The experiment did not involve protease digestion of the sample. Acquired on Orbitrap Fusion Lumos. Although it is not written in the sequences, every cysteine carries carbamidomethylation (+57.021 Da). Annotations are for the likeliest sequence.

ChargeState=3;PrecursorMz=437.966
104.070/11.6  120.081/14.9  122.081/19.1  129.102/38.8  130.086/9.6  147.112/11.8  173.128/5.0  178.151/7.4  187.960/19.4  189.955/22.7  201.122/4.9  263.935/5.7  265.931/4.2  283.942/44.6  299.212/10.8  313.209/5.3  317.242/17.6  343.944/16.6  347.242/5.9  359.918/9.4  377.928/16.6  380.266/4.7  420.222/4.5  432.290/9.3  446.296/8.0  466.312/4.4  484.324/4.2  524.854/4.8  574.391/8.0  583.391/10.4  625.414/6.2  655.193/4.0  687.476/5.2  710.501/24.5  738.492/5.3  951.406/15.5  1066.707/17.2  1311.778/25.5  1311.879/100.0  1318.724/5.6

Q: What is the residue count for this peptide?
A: It contains 11 residues.

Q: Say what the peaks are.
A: 129.10 [y1-H2O], 130.09 [y1-NH3], 147.11 [y1], 173.13 [y3++], 313.21 [b5++], 432.29 [parent-NH3+++], 446.30 [y4], 484.32 [b8++], 524.85 [b9-H2O++], 574.39 [y5], 583.39 [b10++], 625.41 [b5], 687.48 [y6], 710.50 [a6], 738.49 [b6], 1066.71 [b9], 1311.88 [parent]

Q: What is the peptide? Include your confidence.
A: RLKNLLKTVVK, very strong